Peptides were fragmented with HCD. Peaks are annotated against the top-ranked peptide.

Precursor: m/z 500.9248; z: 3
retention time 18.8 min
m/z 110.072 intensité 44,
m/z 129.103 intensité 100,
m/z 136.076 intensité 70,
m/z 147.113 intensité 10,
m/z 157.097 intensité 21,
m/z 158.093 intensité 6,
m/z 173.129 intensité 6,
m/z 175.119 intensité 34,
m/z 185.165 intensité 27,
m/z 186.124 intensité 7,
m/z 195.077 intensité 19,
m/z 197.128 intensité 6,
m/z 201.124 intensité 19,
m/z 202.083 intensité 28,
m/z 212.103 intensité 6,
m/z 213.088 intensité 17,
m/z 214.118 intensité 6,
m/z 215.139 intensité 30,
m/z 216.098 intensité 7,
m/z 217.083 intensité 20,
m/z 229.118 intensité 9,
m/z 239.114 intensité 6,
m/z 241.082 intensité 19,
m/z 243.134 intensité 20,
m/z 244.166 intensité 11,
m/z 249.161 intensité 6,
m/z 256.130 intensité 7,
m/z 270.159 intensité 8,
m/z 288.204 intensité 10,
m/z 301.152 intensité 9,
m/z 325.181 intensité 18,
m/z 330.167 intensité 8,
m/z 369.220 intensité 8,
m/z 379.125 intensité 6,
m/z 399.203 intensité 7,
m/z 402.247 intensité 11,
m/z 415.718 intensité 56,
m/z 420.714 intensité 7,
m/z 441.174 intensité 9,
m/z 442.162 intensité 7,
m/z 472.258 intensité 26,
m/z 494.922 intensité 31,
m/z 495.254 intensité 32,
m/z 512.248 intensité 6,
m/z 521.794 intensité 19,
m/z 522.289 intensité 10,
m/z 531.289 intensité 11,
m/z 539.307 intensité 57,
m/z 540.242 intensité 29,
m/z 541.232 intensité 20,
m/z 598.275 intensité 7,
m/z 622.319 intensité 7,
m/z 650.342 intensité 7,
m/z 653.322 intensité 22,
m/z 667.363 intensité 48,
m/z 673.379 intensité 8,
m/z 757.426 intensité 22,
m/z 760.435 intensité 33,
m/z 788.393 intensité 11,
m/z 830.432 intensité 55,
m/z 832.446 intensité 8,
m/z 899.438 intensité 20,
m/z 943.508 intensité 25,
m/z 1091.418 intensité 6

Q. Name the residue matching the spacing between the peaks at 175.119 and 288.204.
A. Observed difference: 113.085. Matching residue: leucine or isoleucine (L/I). Residue mass: 113.084.

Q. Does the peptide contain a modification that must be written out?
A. No modifications to list.

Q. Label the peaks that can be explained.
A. 175.119 y(1), 288.204 y(2), 402.247 y(3), 539.307 y(4), 270.159 y(4)^2, 667.363 y(5), 830.432 y(6), 415.718 y(6)^2, 943.508 y(7), 472.258 y(7)^2, 521.794 y(8)^2, 158.093 y(1)-17, 650.342 y(5)-17, 241.082 b(2)-17, 441.174 b(4)-18, 442.162 b(4)-17, 540.242 b(5)-18, 541.232 b(5)-17, 653.322 b(6)-18, 598.275 b(10)-18^2, 494.922 prec-18^3, 495.254 prec-17^3, 186.124 internal NV-28, 202.083 internal SN, 214.118 internal NV, 217.083 internal ES, 301.152 internal SNV, 110.072 H immonium, 136.076 Y immonium

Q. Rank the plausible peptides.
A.
  QESNVLYQHNLR 99%

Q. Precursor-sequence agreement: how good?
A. The calculated value is m/z 500.9233, and the resulting error is +3.0 ppm.

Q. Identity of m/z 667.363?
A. The ion y(5) gives the peak at m/z 667.363; it corresponds to the last 5 residues (QHNLR), charge 1+.

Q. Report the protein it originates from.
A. Signal transducer and activator of transcription 3 (STAT3, P40763), residues 73 to 84.

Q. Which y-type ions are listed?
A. y1, y2, y3, y4, y5, y6, y7 and y8.